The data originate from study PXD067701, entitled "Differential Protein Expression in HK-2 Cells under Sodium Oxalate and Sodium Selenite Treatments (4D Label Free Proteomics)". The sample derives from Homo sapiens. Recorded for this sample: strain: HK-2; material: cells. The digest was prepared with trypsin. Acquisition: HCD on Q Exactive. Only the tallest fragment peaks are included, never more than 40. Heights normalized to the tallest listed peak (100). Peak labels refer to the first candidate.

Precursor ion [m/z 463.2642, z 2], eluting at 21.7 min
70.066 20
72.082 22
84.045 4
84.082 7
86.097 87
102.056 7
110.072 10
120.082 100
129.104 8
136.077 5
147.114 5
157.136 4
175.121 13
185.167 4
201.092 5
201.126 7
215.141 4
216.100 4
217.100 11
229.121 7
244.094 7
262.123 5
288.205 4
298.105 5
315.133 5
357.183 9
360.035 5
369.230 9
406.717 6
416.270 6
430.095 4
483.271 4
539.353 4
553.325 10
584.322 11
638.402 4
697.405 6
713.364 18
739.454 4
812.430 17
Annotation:
Imm-P	70.07
Imm-L/I	86.10
y1	175.12
a2	201.13
b2	229.12
y3	369.23
y7²⁺	406.72
y4	483.27
y5	584.32
y6	697.41
y7	812.43
Candidates:
  LDITNPPR - 99%
Molecular formula: C40H68N12O13; Precursor error: +11.8 ppm; Share of listed intensity explained: 39%; Organism: Homo sapiens; Measured neutral mass: 924.514 Da; Cleavage: one end was not made by the enzyme